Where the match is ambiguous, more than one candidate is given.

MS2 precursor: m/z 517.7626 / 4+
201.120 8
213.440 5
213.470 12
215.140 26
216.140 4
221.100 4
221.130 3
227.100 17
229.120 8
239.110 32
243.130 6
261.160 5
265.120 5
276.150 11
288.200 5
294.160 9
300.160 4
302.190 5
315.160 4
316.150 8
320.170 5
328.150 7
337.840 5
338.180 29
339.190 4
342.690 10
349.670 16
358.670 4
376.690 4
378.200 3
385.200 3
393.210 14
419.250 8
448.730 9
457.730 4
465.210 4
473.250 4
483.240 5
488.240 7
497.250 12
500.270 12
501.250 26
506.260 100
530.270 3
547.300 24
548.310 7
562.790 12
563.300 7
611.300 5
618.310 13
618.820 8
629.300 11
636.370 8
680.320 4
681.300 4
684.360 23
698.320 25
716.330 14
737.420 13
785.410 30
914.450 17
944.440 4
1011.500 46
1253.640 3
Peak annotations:
288.20 → y2+ +LR
419.25 → y3+ +M
547.30 → y4+ +Q
684.36 → y5+ +H
342.69 → y5++
785.41 → y6+ +T
393.21 → y6++
914.45 → y7+ +E
457.73 → y7++
1011.50 → y8+ +P
506.26 → y8++
337.84 → y8+++
562.79 → y9++ +L
1253.64 → y10+ +E
239.11 → b2+ +HT
338.18 → b3+ +V
501.25 → b4+ +Y
629.30 → b5+ +Q
315.16 → b5++
716.33 → b6+ +S
358.67 → b6++
944.44 → b8+ +VE
530.27 → y4-NH3+
448.73 → y7-H2O++
497.25 → y8-H2O++
618.31 → y10-H2O++
221.10 → b2-H2O+
320.17 → b3-H2O+
483.24 → b4-H2O+
611.30 → b5-H2O+
698.32 → b6-H2O+
349.67 → b6-H2O++
473.25 → a4+
227.10 → internal PE
229.12 → internal VE
316.15 → internal SVE
328.15 → internal PET
465.21 → internal PETH
Peptide: HTVYQSVELPETHQMLR (prob. 0.99)
Bonds covered: 14 of 16

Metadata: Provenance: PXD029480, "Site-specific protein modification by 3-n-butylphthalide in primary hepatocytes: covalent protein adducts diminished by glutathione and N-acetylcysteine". Sample origin: Rattus norvegicus. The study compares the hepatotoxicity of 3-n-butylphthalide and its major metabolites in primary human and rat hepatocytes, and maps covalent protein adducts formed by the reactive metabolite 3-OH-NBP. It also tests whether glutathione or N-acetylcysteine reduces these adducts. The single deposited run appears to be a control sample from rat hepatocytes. Peptides were produced with trypsin as the protease. Analysis was carried out on Q Exactive HF-X.